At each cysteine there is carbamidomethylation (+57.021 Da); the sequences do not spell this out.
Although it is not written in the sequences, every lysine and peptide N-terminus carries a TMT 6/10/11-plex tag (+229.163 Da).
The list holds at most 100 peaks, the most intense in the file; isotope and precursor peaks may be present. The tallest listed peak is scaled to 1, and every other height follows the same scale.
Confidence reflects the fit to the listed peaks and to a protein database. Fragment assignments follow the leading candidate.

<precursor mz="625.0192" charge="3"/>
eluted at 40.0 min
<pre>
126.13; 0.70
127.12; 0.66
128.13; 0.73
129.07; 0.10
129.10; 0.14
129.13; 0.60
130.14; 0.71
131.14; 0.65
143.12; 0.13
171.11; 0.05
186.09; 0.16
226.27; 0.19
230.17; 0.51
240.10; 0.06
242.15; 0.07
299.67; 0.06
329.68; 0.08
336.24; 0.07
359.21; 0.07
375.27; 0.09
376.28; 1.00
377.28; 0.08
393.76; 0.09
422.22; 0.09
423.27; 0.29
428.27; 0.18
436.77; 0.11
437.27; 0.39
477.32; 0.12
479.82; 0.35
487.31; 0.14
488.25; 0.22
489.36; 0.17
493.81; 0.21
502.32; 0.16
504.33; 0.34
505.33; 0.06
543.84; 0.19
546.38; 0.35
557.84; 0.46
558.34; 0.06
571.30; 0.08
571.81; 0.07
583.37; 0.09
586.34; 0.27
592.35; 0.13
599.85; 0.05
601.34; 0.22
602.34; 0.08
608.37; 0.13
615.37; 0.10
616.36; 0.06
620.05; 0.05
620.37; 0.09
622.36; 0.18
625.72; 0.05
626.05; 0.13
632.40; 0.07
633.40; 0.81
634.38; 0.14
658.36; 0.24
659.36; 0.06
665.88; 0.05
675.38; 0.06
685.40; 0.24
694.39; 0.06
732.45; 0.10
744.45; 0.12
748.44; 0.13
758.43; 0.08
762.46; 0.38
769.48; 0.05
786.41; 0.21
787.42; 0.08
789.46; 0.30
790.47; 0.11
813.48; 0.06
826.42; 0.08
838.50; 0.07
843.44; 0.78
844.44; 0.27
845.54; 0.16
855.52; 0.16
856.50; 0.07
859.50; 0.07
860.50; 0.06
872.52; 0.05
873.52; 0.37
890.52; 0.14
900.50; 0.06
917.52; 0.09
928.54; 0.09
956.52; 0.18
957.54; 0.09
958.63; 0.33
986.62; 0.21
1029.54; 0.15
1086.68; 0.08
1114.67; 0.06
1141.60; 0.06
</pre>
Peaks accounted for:
- y1, 376.28
- y2, 504.33
- y4, 732.45
- y5, 789.46
- y6, 917.52
- b1, 359.21
- b2, 488.25
- b3, 601.34
- b4, 658.36
- b6, 843.44
- b7, 956.52
- b9, 1141.60
- y2-NH3, 487.31
- y3-H2O, 615.37
- y6-NH3, 900.50
- b6-NH3, 826.42
- cleaved tag, 230.17
- tag reporter, 126.13
- tag reporter, 127.12
- tag reporter, 128.13
- tag reporter, 129.13
- tag reporter, 130.14
- tag reporter, 131.14
- y1 M+1, 377.28
- y2 M+1, 505.33
- b3 M+1, 602.34
- b4 M+1, 659.36
- y5 M+1, 790.47
- b6 M+1, 844.44
Candidates:
- EELGQGLQGVEQK (99%)
Modifications: only the fixed ones
Molecular formula: C75[13C]8H139N19[15N]2O27
Precursor mass error: -0.0 ppm
Share of listed intensity explained: 47%
Backbone bonds with an ion: 10 of 12
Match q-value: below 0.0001
Protein's organism: Homo sapiens
Observed mass: 1872.036 Da

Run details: Sample organism: Homo sapiens. Proteins were digested with trypsin. The spectra come from Orbitrap Fusion, and fragmentation was by HCD.